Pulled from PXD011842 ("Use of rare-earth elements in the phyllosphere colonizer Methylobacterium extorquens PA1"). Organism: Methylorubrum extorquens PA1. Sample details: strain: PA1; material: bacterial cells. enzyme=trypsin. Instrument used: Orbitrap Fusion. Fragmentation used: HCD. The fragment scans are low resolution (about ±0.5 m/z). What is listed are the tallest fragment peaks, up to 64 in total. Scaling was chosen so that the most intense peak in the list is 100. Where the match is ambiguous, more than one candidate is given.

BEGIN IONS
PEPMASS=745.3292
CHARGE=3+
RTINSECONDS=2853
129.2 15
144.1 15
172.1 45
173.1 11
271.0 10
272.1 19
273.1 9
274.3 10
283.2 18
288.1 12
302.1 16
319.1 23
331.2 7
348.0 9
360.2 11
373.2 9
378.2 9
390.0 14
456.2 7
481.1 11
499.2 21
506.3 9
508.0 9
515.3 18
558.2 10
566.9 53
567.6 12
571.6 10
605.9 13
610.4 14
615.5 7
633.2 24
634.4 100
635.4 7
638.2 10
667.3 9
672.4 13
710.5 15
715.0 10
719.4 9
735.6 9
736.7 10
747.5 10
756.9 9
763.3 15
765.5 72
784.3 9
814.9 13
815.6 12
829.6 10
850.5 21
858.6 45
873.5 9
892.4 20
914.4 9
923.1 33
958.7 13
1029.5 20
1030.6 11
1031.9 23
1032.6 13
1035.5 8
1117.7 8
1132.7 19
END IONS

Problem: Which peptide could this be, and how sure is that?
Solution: [Carbamyl]-QFAESVGENTVHGSDSADNAR 0.90

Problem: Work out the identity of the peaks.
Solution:
- y15²⁺, 765.5
- y17²⁺, 858.6
- b1, 172.1
- y18²⁺, 923.1
- y6, 633.2
- b2, 319.1
- y20²⁺, 1031.9
- y9, 892.4
- y10, 1029.5
- y10²⁺, 515.3
- a1, 144.1
- y19²⁺, 958.7
- y16²⁺, 814.9
- y3, 360.2
- b3-NH3, 373.2
- y12²⁺, 615.5

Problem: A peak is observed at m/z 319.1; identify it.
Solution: m/z 319.1, ion b2, the first 2 residues (QF), charge 1+.

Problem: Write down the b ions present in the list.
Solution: b1 and b2.